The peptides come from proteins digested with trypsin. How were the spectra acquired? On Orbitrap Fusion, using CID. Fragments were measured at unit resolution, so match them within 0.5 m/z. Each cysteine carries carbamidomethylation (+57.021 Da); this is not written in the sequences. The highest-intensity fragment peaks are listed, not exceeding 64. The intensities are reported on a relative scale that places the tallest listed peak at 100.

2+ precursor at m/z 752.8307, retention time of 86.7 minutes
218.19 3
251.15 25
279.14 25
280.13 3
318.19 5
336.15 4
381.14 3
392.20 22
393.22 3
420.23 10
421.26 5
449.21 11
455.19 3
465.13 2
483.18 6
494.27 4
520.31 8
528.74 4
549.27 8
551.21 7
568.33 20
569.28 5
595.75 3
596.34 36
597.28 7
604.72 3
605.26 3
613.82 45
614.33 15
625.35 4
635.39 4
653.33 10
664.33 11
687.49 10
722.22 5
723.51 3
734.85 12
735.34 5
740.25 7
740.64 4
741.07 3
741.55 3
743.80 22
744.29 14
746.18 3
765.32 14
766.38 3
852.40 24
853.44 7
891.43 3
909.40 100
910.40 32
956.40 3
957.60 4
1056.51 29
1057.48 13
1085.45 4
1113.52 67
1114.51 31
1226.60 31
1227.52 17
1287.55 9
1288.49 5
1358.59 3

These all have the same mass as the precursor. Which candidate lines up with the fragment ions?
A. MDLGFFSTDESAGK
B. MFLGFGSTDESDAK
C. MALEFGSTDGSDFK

Candidate B.

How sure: 99%
Annotation: 218.19 is y2, 251.15 is a2, 279.14 is b2, 392.20 is b3, 393.22 is b3 13C, 420.23 is y4, 449.21 is b4, 455.19 is y9²⁺, 528.74 is y10²⁺, 549.27 is y5, 568.33 is a5, 596.34 is b5, 597.28 is b5 13C, 613.82 is y12²⁺, 625.35 is a6, 635.39 is b6-H2O, 653.33 is b6, 664.33 is y6, 687.49 is y13²⁺, 740.25 is b7, 743.80 is prec-H2O²⁺, 765.32 is y7, 766.38 is y7 13C, 852.40 is y8, 853.44 is y8 13C, 891.43 is y9-H2O, 909.40 is y9, 910.40 is y9 13C, 956.40 is b9, 1056.51 is y10, 1057.48 is y10 13C, 1085.45 is b10, 1113.52 is y11, 1114.51 is y11 13C, 1226.60 is y12, 1227.52 is y12 13C, 1287.55 is b12, 1288.49 is b12 13C, 1358.59 is b13